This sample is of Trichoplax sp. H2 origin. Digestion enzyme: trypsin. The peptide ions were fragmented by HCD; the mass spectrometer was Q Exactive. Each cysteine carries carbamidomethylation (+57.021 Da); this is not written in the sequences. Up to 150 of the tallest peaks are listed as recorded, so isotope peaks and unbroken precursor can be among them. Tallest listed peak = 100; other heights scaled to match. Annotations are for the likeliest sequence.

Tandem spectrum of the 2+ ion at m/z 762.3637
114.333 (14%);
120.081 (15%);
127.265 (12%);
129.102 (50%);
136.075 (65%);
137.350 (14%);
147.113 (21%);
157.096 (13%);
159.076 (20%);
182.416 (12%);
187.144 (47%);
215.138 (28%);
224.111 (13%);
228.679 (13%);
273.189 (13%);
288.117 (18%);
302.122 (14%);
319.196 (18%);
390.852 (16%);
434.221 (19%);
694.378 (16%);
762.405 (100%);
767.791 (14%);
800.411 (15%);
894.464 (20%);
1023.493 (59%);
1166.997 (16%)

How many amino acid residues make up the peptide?
Its length is 14 residues.

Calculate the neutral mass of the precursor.
Result 1522.713 Da; calc: (m/z − 1.00728) × 2.

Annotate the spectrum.
120.081 (Imm-F); 129.102 (y(1)-H2O); 147.113 (y(1)); 159.076 (b(2)); 288.117 (b(3)); 319.196 (y(3)); 434.221 (y(4)); 694.378 (y(6)); 894.464 (y(8)); 1023.493 (y(9))

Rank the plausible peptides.
TGENVEEAFLDTAK
Chance of being right: 0.99

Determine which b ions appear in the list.
b2 and b3.

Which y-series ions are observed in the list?
y1, y3, y4, y6, y8 and y9.

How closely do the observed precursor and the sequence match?
The calculated value is m/z 762.3648, and the resulting error is -1.5 ppm.